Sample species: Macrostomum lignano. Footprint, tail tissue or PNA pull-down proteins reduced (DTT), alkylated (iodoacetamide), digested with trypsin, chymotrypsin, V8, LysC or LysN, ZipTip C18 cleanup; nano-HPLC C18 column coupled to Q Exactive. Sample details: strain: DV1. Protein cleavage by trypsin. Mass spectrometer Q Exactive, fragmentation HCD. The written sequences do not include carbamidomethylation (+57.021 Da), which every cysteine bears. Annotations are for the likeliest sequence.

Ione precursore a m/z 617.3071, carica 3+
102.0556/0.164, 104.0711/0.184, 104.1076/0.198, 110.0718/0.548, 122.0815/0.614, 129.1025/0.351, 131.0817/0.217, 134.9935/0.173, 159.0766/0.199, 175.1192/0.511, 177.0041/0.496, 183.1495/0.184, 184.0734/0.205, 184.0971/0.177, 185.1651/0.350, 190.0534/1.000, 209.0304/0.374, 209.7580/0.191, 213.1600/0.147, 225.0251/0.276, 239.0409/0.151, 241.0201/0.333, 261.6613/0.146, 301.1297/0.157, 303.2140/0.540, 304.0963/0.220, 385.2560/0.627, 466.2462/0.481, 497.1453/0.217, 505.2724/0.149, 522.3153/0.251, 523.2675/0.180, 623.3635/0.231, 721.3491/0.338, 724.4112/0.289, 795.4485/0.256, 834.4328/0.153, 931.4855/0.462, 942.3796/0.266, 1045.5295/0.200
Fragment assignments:
175.1192 → y1+ +R
385.2560 → y3+ +PI
522.3153 → y4+ +H
261.6613 → y4++
623.3635 → y5+ +T
724.4112 → y6+ +T
795.4485 → y7+ +A
159.0766 → b2+ +SA
942.3796 → b9+
131.0817 → a2+
102.0556 → imm(E)
110.0718 → imm(H)
Peptide: SATDHAETELATTHPIR, confident, 99%
PTMs: none
Elemental formula: C77H124N24O29
Error: +1.5 ppm
Intensity explained: 30%
Cleavages seen: 8 of 16
Observed mass: 1848.899 Da